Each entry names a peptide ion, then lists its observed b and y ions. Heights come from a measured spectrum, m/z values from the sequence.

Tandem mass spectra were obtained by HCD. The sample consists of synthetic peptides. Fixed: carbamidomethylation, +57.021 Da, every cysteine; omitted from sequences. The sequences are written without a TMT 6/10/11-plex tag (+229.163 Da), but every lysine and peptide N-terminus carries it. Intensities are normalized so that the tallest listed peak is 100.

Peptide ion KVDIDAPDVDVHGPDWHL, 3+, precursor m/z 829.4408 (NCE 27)
269.1608 | 24 [y2]
401.2654 | 67 [b3 2+]
431.2037 | 4 [y7 2+]
455.2401 | 26 [y3]
457.8074 | 5 [b4 2+]
480.7379 | 5 [y8 2+]
515.3209 | 96 [b5 2+]
550.8394 | 31 [b6 2+]
587.4281 | 8 [b1]
656.8793 | 33 [b8 2+]
667.3198 | 7 [y5]
693.8255 | 8 [y12 2+]
706.4135 | 7 [b9 2+]
724.3413 | 29 [y6]
729.3441 | 9 [y13 2+]
763.9269 | 100 [b10 2+]
813.4612 | 31 [b11 2+]
861.4002 | 14 [y7]
881.9906 | 29 [b12 2+]
910.5013 | 19 [b13 2+]
960.4686 | 16 [y8]
1016.5412 | 27 [b15 2+]
1029.6345 | 15 [b5]
1075.4956 | 8 [y9]
1100.6716 | 10 [b6]
1109.5808 | 14 [b16 2+]
1457.6808 | 6 [y13]

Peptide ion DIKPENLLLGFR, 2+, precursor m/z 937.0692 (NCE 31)
175.1190 | 12 [y1]
345.1971 | 14 [b1]
379.2088 | 4 [y3]
458.2812 | 7 [b2]
492.2929 | 3 [y4]
578.3423 | 4 [b6 2+]
634.8843 | 6 [b7 2+]
691.4264 | 11 [b8 2+]
708.4323 | 7 [y10 2+]
718.4610 | 3 [y6]
747.9684 | 10 [b9 2+]
764.9742 | 100 [y11 2+]
776.4792 | 10 [b10 2+]
815.5391 | 27 [b3]
832.5040 | 11 [y7]
850.0134 | 6 [b11 2+]
1041.6345 | 8 [b5]
1058.5994 | 35 [y9]
1155.6774 | 5 [b6]
1381.8456 | 4 [b8]
1415.8572 | 5 [y10]
1494.9296 | 2 [b9]
1528.9413 | 5 [y11]

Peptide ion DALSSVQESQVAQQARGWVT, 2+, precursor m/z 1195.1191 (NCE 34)
345.1971 | 100 [b1]
416.2343 | 94 [b2]
529.3184 | 76 [b3]
616.3503 | 45 [b4]
618.3358 | 9 [y5]
689.3729 | 12 [y6]
703.3824 | 42 [b5]
802.4508 | 27 [b6]
817.4315 | 9 [y7]
930.5094 | 24 [b7]
945.4901 | 9 [y8]
964.5054 | 9 [b16 2+]
993.0161 | 6 [b17 2+]
1016.5272 | 18 [y9]
1059.5520 | 21 [b8]
1086.0558 | 15 [b18 2+]
1115.5956 | 9 [y10]
1135.5900 | 12 [b19 2+]
1146.5840 | 9 [b9]
1243.6542 | 6 [y11]
1274.6426 | 12 [b10]
1330.6863 | 15 [y12]
1373.7109 | 9 [b11]
1444.7480 | 6 [b12]
1459.7288 | 9 [y13]
1587.7874 | 9 [y14]
1686.8558 | 3 [y15]
1773.8878 | 6 [y16]
1860.9199 | 6 [y17]

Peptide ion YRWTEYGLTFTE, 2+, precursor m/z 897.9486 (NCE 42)
148.0604 | 41 [y1]
249.1081 | 48 [y2]
393.2336 | 18 [b1]
549.3347 | 26 [b2]
564.7874 | 29 [b6 2+]
593.2982 | 100 [b7 2+]
649.8402 | 39 [b8 2+]
700.3640 | 16 [b9 2+]
836.4617 | 8 [b4]
965.5042 | 51 [b5]
1128.5675 | 15 [b6]
1185.5890 | 88 [b7]
1298.6731 | 16 [b8]
1399.7208 | 8 [b9]